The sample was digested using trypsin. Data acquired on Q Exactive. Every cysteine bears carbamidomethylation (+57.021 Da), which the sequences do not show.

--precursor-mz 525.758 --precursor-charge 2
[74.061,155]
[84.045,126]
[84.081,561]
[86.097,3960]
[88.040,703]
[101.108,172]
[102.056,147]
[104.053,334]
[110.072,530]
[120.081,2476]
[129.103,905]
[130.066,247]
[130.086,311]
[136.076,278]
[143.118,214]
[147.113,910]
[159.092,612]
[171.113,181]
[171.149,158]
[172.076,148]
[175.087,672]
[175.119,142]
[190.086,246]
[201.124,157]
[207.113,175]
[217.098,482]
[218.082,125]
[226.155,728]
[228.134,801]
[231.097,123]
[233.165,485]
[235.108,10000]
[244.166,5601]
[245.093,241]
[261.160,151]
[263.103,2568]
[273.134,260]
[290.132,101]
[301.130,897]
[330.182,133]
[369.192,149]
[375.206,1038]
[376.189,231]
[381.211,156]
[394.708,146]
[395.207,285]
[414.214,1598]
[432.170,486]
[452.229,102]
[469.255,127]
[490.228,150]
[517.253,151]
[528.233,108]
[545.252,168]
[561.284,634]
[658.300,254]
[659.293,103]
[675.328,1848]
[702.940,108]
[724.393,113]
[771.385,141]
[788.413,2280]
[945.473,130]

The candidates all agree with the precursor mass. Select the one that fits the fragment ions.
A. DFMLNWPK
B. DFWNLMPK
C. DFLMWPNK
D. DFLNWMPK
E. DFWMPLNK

D = DFLNWMPK. The matched b and y ions number 5 for A, 6 for B, 7 for C, 10 for D and 5 for E.

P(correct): 99%
Peak assignments: 235.11 is a2; 244.17 is y2; 86.10 is imm. L/I; 263.10 is b2; 120.08 is imm. F; 788.41 is y6; 675.33 is y5; 414.21 is internal-LNW; 375.21 is y3; 147.11 is y1; 129.10 is y1-H2O; 301.13 is internal-NW; 228.13 is internal-LN; 226.16 is y2-H2O; 88.04 is a1; 561.28 is y4; 159.09 is imm. W; 84.08 is imm. K-NH3; 432.17 is internal-NWM; 233.17 is internal-FL-CO; 104.05 is imm. M; 130.09 is y1-NH3; 273.13 is internal-NW-CO; 658.30 is b5-H2O; 245.09 is b2-H2O; 376.19 is b3; 101.11 is imm. K; 545.25 is internal-LNWM; 261.16 is internal-FL; 490.23 is b4; 394.71 is y6++; 771.39 is y6-NH3; 659.29 is b5-H2O isotope